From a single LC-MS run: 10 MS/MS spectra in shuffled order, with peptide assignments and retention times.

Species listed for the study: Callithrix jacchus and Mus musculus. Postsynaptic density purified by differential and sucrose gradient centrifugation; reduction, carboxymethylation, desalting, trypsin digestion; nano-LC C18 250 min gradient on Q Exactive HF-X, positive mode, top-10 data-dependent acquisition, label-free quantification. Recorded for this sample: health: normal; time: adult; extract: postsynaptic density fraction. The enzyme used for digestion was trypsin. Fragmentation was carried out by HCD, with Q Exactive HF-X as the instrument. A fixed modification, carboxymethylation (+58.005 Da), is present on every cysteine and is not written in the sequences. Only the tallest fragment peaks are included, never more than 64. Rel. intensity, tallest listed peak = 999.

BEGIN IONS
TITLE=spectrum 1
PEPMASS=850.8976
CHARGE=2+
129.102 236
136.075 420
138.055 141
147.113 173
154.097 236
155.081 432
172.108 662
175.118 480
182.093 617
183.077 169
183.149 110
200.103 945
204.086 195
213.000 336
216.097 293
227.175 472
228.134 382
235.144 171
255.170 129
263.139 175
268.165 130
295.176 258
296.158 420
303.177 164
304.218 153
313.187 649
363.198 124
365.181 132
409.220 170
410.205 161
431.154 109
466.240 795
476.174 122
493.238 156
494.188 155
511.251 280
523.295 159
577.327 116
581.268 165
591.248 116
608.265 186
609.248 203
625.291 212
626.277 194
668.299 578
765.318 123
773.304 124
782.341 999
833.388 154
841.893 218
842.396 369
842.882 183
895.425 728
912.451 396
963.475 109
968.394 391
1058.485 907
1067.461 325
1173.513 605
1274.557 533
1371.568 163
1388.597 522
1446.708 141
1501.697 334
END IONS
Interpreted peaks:
mz,ion
175.118,y1
303.177,y2
466.240,y3
581.268,y4
668.299,y5
782.341,y6
895.425,y7
1058.485,y8
1173.513,y9
1274.557,y10
1388.597,y11
1501.697,y12
200.103,b2
313.187,b3
765.318,y6-NH3
1371.568,y11-NH3
182.093,b2-H2O
183.077,b2-NH3
295.176,b3-H2O
296.158,b3-NH3
409.220,b4-H2O
410.205,b4-NH3
511.251,b5-NH3
625.291,b6-H2O
626.277,b6-NH3
172.108,a2
841.893,parent-H2O++
216.097,internal-NT
228.134,internal-LN
494.188,internal-NTDY
136.075,imm Y
842.396,parent-H2O++ M+1
Assignment: QALNTDYLNSDYQR, probability 99%
RT (min): 183.2

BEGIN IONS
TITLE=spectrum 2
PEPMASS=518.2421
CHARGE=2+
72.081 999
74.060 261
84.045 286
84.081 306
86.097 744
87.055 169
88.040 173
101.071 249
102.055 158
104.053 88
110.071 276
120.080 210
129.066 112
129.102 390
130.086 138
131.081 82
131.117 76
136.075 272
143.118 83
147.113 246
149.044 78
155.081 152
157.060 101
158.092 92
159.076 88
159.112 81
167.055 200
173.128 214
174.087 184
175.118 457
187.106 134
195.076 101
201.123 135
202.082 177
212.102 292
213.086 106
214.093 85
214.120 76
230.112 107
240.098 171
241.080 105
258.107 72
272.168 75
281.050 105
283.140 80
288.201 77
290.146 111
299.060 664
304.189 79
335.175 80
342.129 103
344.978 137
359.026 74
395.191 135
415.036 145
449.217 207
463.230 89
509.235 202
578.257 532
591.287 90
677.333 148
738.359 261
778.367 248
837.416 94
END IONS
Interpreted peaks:
mz,ion
175.118,y1
288.201,y2
449.217,y3
578.257,y4
677.333,y5
778.367,y6
258.107,b2
158.092,y1-NH3
240.098,b2-H2O
241.080,b2-NH3
342.129,b3-NH3
101.071,a1
230.112,a2
509.235,parent-H2O++
72.081,imm V
74.060,imm T
84.045,imm E-H2O
86.097,imm L/I
102.055,imm E
Assignment: QETVECLR, probability 99%
RT (min): 98.9

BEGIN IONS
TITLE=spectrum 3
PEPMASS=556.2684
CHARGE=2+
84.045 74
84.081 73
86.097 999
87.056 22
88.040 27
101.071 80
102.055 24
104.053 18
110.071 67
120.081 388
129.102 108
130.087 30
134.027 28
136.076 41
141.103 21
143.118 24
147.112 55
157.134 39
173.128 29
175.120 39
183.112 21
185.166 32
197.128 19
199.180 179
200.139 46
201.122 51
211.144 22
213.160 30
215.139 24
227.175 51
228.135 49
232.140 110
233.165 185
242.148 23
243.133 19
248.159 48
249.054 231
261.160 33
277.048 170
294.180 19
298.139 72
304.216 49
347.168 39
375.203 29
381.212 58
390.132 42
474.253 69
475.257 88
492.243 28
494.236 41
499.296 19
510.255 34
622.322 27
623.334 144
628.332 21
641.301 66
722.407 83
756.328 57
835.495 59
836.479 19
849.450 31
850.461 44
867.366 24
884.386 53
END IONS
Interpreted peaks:
mz,ion
147.112,y1
294.180,y2
381.212,y3
510.255,y4
623.334,y5
722.407,y6
835.495,y7
277.048,b2
390.132,b3
129.102,y1-H2O
130.087,y1-NH3
492.243,y4-H2O
88.040,a1
249.054,a2
185.166,internal-LV-CO
213.160,internal-LV
215.139,internal-LE-CO
243.133,internal-LE
84.045,imm E-H2O
84.081,imm K-NH3
86.097,imm L/I
102.055,imm E
120.081,imm F
Assignment: DCLVLESFK, probability 99%
RT (min): 205.2

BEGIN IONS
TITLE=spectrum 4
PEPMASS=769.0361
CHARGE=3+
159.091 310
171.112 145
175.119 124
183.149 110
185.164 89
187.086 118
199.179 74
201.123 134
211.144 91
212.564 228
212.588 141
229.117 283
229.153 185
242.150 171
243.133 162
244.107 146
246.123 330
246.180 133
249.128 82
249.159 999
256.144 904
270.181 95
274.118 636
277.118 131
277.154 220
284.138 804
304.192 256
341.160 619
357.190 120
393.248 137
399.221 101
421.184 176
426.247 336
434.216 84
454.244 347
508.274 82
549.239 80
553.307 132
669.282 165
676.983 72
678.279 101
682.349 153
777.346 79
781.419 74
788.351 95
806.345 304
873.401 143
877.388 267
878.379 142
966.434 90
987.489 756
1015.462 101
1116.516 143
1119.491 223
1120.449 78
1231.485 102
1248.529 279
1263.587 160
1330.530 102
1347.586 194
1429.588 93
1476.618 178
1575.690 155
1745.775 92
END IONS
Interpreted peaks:
mz,ion
246.180,y2
393.248,y3
508.274,y4
669.282,y5
806.345,y6
877.388,y7
1119.491,y9
1248.529,y10
1347.586,y11
1476.618,y12
1575.690,y13
788.351,y13++
1745.775,y15
873.401,y15++
966.434,y16++
676.983,y17+++
277.154,b2
229.153,y2-NH3
246.123,y4-NH3++
1231.485,y10-NH3
249.159,a2
270.181,internal-GIV
341.160,internal-PWG
357.190,internal-WGI
399.221,internal-GIVE
454.244,internal-PWGI
553.307,internal-PWGIV
682.349,internal-PWGIVE
159.091,imm W
Assignment: LYPWGIVEVENQAHCDFVK, probability 99%
RT (min): 219.2

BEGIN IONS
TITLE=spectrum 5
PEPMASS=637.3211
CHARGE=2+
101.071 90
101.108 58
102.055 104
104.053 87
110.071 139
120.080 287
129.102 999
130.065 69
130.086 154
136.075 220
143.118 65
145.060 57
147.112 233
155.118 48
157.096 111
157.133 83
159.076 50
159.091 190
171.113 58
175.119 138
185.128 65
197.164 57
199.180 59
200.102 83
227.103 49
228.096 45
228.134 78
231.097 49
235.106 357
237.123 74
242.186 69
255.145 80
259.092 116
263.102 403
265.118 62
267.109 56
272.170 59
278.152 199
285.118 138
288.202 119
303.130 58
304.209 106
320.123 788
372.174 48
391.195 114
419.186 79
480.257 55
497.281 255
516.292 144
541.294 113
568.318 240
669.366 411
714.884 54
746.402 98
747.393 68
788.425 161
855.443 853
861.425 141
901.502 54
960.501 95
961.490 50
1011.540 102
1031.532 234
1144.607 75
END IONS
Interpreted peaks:
mz,ion
175.119,y1
272.170,y2
497.281,y5
568.318,y6
669.366,y7
855.443,y8
1011.540,y10
263.102,b2
320.123,b3
419.186,b4
255.145,y2-NH3
480.257,y5-NH3
235.106,a2
391.195,a4
129.102,internal-GV-CO
157.096,internal-GV
120.080,imm F
159.091,imm W
Assignment: DFGVWTAPAGPR, probability 99%
RT (min): 199.3

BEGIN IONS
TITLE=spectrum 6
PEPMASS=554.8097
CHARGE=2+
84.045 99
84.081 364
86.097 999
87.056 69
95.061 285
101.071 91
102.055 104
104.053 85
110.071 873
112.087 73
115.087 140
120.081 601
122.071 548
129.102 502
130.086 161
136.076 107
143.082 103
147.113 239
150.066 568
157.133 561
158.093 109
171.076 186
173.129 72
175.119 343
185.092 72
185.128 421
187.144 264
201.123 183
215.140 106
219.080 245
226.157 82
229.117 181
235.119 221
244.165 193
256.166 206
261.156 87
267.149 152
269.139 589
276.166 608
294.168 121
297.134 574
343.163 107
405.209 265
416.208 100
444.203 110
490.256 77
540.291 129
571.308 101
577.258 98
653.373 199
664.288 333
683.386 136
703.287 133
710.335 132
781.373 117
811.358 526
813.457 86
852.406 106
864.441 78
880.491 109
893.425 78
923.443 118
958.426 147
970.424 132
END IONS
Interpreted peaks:
mz,ion
175.119,y1
540.291,y4
653.373,y5
229.117,b2
343.163,b3
158.093,y1-NH3
201.123,a2
84.045,imm E-H2O
86.097,imm L/I
87.056,imm N
102.055,imm E
110.071,imm H
112.087,imm R-NH3
Assignment: VENILLHDR, probability 98%
RT (min): 133.1

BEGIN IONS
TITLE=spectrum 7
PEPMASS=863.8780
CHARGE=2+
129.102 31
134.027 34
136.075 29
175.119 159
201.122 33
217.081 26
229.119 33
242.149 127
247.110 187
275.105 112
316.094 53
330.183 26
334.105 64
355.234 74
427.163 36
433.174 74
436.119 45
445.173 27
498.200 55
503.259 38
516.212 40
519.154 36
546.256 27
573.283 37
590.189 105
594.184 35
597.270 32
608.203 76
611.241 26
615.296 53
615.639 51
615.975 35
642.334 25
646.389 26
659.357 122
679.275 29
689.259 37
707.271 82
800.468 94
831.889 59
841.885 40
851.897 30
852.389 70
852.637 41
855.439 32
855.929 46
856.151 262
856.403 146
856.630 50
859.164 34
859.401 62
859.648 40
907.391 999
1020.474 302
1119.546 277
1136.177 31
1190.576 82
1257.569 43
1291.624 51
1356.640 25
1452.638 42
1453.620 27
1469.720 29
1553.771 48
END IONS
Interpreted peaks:
mz,ion
175.119,y1
611.241,y5
907.391,y8
1020.474,y9
1119.546,y10
1190.576,y11
1291.624,y12
1452.638,y13
275.105,b2
436.119,b3
608.203,b5
707.271,b6
519.154,b4-H2O
590.189,b5-H2O
689.259,b6-H2O
134.027,a1
247.110,a2
679.275,a6
316.094,internal-CTA-H2O
334.105,internal-CTA
433.174,internal-CTAV
Assignment: CICTAVIPAQSTCSR, probability 99%
RT (min): 191.8

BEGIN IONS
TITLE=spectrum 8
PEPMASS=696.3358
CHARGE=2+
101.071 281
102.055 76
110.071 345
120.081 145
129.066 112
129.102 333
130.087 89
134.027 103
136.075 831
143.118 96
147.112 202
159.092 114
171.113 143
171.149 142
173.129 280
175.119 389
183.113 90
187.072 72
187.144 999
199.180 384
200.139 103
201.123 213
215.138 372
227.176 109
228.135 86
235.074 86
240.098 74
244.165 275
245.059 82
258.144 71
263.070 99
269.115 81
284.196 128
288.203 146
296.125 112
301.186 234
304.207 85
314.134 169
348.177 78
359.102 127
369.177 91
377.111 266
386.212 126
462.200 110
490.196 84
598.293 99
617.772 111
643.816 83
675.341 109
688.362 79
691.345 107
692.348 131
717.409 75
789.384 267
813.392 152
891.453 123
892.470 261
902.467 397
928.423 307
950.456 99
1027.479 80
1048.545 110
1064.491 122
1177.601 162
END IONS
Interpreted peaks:
mz,ion
175.119,y1
288.203,y2
675.341,y6
789.384,y7
902.467,y8
263.070,b2
377.111,b3
490.196,b4
245.059,b2-H2O
359.102,b3-H2O
134.027,a1
235.074,a2
462.200,a4
102.055,imm E
Assignment: CTNILNSNGELR, probability 99%
RT (min): 177.6

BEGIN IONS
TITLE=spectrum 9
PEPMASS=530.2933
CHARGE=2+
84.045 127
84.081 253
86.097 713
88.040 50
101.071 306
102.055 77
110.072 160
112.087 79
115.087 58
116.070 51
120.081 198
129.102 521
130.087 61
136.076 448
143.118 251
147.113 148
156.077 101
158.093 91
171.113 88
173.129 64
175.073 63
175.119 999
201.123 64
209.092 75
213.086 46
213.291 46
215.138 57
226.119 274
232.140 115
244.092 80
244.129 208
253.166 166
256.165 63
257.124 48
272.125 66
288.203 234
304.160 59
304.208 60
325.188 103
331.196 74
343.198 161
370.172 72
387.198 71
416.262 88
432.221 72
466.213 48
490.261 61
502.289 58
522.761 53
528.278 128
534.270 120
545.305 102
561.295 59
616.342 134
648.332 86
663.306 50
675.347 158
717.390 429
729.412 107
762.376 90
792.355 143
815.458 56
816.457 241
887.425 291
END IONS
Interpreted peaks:
mz,ion
175.119,y1
232.140,y2
432.221,y4
545.305,y5
616.342,y6
717.390,y7
816.457,y8
244.129,b2
343.198,b3
158.093,y1-NH3
528.278,y5-NH3
226.119,b2-H2O
325.188,b3-H2O
88.040,a1
256.165,internal-ALA
84.045,imm E-H2O
84.081,imm K-NH3
86.097,imm L/I
102.055,imm E
112.087,imm R-NH3
Assignment: DKVTALAEGR, probability 99%
RT (min): 70.6

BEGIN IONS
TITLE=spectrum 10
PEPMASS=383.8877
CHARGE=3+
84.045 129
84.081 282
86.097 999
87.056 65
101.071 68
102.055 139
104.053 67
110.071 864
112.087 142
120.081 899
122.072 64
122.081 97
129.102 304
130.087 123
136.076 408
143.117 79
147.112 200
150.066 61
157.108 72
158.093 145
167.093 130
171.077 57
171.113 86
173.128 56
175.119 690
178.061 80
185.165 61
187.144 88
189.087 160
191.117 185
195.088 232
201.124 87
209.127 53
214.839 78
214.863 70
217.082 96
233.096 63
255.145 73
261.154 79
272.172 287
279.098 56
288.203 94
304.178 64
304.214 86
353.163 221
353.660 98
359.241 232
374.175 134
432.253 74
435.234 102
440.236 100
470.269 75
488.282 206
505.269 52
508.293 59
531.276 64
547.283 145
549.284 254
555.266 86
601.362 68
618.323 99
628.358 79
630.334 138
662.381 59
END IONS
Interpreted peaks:
mz,ion
175.119,y1
288.203,y2
359.241,y3
488.282,y4
601.362,y5
195.088,b2
549.284,b5
662.381,b6
157.108,y1-H2O
158.093,y1-NH3
470.269,y4-H2O
531.276,b5-H2O
167.093,a2
84.045,imm E-H2O
86.097,imm L/I
102.055,imm E
110.071,imm H
112.087,imm R-NH3
Assignment: GHRPTLEALR, probability 99%
RT (min): 41.5